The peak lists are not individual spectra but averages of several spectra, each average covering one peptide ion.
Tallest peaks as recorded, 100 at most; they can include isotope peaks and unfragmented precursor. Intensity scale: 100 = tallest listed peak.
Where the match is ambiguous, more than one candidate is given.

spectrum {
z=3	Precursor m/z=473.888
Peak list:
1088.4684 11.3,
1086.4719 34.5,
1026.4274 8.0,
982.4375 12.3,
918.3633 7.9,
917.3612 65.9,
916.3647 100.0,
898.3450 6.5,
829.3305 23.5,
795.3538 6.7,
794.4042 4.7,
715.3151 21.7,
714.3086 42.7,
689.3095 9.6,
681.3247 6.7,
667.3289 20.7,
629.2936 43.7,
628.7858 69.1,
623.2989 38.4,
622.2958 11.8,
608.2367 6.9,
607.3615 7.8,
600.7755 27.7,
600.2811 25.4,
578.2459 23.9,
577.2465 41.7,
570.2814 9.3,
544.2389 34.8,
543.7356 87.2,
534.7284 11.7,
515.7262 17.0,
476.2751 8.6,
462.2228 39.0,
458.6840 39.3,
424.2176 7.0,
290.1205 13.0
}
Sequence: YGLGISDHDTEGR
P(correct): 99%
Modifications: none | Chemical formula: C59H90N18O23 | Monoisotopic mass: 1418.6426 Da | Cleavages seen: 8 of 12 | Residues whose order the peaks leave open: G4-I5, T10-R13
Fragment assignments: y4 462.2228 | y5 577.2465 | y6 714.3086 | y7 829.3305 | y8 916.3647 | y8(2+) 458.6840 | y10 1086.4719 | y10(2+) 543.7356 | y11(2+) 600.2811 | y12(2+) 628.7858 | y8-18 898.3450 | y10-18(2+) 534.7284 | y10(2+) 13C 544.2389 | y5 13C 578.2459 | y11(2+) 13C 600.7755 | y12(2+) 13C 629.2936 | y6 13C 715.3151 | y8 13C 917.3612 | y8 13C2 918.3633

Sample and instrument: The origin of the sample is Zea mays. Fragmentation was carried out by CID.